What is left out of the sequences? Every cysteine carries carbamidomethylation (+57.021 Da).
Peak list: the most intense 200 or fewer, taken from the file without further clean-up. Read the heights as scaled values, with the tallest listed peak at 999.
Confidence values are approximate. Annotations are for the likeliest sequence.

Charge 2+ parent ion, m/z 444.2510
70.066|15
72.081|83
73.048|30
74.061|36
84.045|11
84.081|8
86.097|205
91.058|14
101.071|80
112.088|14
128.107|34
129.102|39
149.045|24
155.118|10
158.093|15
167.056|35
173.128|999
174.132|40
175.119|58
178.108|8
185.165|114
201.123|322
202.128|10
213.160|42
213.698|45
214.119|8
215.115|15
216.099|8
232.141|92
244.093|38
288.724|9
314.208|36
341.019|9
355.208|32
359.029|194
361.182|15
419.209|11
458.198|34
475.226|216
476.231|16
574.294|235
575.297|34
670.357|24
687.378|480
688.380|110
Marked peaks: y1+ +R (175.12), y2+ +G (232.14), y3+ +E (361.18), y4+ +N (475.23), y5+ +V (574.29), y6+ +L (687.38), b2+ +TV (201.12), b3+ +L (314.21), y1-NH3+ (158.09), y2-NH3+ (215.12), y4-NH3+ (458.20), y6-NH3+ (670.36), a1+ (74.06), a2+ (173.13), int VL-CO (185.17), int VL (213.16), int VN (214.12), int NE-CO (216.10), int NE (244.09), imm. V (72.08), imm. E-H2O (84.05), imm. L/I (86.10), imm. R-NH3 (112.09), a2+ isotope (174.13), b2+ isotope (202.13), y4+ isotope (476.23), y5+ isotope (575.30), y6+ isotope (688.38)
Best candidate: TVLVNEGR
Est. probability: 0.99
Other possibilities: none found
Precursor error: +0.2 ppm; Share of listed intensity explained: 85%; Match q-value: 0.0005; Order taken from the database: T1-V2

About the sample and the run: Sample species: Dreissena polymorpha. Proteolytic enzyme: trypsin. The mass spectrometer was Q Exactive HF.